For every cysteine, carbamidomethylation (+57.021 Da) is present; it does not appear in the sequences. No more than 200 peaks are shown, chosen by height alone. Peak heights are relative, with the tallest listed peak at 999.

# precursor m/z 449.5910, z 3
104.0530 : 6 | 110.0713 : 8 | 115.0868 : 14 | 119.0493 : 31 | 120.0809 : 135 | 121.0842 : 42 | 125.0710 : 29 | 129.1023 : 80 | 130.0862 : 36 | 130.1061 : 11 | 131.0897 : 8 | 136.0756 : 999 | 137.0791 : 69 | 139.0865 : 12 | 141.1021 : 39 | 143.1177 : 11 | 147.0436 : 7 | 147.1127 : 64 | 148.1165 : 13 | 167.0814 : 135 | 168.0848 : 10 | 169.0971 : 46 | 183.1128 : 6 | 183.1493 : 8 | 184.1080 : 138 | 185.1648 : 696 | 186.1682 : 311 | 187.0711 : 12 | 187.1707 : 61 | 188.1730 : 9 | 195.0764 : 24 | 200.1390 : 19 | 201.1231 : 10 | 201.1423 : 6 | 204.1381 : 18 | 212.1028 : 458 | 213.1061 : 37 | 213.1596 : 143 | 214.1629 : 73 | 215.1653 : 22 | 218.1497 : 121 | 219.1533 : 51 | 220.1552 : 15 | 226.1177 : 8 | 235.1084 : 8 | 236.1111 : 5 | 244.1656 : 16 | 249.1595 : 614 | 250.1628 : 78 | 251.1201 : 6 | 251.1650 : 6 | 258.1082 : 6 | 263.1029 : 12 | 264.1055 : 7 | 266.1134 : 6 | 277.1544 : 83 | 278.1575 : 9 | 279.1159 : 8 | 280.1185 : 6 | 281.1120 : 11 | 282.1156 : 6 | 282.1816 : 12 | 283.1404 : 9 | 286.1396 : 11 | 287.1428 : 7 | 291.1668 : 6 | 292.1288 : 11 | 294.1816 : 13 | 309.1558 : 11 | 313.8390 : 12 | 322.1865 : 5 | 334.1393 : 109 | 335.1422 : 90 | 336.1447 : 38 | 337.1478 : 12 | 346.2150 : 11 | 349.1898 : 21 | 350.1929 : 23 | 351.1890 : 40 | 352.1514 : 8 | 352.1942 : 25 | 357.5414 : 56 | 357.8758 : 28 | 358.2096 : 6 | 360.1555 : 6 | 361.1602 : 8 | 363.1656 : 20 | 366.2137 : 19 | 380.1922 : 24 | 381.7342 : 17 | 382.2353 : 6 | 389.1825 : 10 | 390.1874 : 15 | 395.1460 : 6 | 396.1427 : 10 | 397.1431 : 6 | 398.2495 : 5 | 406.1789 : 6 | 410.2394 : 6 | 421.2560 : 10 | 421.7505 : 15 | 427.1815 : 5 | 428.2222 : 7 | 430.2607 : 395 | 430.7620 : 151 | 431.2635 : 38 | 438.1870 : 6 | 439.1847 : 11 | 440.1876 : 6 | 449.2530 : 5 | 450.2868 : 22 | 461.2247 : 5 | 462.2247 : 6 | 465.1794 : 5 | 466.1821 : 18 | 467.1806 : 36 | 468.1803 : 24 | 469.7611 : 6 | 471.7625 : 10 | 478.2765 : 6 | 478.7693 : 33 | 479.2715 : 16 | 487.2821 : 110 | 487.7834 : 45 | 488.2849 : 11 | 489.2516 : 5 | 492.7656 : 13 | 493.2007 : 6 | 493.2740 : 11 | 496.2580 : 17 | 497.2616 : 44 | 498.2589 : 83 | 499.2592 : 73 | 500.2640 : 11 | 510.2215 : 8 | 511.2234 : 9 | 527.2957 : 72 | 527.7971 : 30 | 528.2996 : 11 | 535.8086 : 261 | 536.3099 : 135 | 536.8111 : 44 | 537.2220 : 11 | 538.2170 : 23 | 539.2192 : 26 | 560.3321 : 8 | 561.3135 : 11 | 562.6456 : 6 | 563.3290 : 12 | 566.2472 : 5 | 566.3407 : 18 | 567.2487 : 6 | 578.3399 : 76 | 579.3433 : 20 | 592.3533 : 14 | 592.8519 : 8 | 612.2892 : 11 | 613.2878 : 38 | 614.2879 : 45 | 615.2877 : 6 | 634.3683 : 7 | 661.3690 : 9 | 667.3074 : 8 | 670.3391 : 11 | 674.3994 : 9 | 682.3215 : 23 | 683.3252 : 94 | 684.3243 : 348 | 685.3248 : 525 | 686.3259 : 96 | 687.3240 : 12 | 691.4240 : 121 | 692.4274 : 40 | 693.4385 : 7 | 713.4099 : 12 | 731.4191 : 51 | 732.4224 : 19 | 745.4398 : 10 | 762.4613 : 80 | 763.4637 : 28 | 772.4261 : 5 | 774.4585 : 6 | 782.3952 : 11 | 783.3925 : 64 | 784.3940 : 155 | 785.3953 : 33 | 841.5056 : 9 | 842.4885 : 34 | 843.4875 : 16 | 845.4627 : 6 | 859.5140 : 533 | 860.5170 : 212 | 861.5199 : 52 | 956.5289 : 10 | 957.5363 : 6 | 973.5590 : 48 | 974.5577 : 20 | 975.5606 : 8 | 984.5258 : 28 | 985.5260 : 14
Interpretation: YLPNPALQRFK
Posterior probability: 0.99
Other contenders: none in contention
Modified residues: none; Elemental formula: C64H99N17O15; Precursor error: +0.4 ppm; Intensity explained: 56%; Backbone bonds with an ion: 9 of 10; Source protein: Cytochrome P450 1A2 (CYP1A2, P05177); Protein's organism: Homo sapiens
Assigned peaks: 120.0809 imm. F, 129.1023 y1-H2O+, 130.0862 y1-NH3+, 130.1061 y1-H2O+ isotope, 131.0897 y1-NH3+ isotope, 136.0756 imm. Y, 137.0791 imm. Y isotope, 141.1021 int PA-CO, 147.1127 y1+, 148.1165 y1+ isotope, 169.0971 int PA, 184.1080 int PN-CO, 212.1028 int PN, 213.1061 int PN isotope, 249.1595 a2+, 250.1628 a2+ isotope, 251.1650 a2+ 2nd isotope, 277.1544 b2+, 278.1575 b2+ isotope, 282.1816 int PAL, 283.1404 int NPA, 294.1816 y2+, 309.1558 int PNP, 346.2150 y5++, 357.5414 y9+++, 357.8758 y9+++ isotope, 358.2096 y9+++ 2nd isotope, 380.1922 int PNPA, 381.7342 y6++, 382.2353 y6++ isotope, 398.2495 int LQR, 410.2394 int PALQ, 421.7505 y7-NH3++, 430.2607 y7++, 430.7620 y7++ isotope, 431.2635 y7++ 2nd isotope, 478.7693 y8-NH3++, 479.2715 y8-NH3++ isotope, 487.2821 y8++, 487.7834 y8++ isotope, 488.2849 y8++ 2nd isotope, 493.2740 int PNPAL, 527.2957 b9++, 527.7971 b9++ isotope, 528.2996 b9++ 2nd isotope, 535.8086 y9++, 536.3099 y9++ isotope, 536.8111 y9++ 2nd isotope, 560.3321 y4-H2O+, 561.3135 y4-NH3+, 566.3407 int PALQR, 578.3399 y4+, 579.3433 y4+ isotope, 592.3533 y10++, 592.8519 y10++ isotope, 674.3994 y5-NH3+, 691.4240 y5+, 692.4274 y5+ isotope, 713.4099 int PALQRF, 745.4398 y6-NH3+, 762.4613 y6+, 763.4637 y6+ isotope, 842.4885 y7-NH3+, 843.4875 y7-NH3+ isotope, 859.5140 y7+, 860.5170 y7+ isotope, 861.5199 y7+ 2nd isotope, 956.5289 y8-NH3+, 957.5363 y8-NH3+ isotope, 973.5590 y8+, 974.5577 y8+ isotope, 975.5606 y8+ 2nd isotope

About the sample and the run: Sample from Homo sapiens. Sample details: method: Q Exactive, LC-MS/MS. Proteins were subjected to digestion with trypsin. Fragmentation = HCD.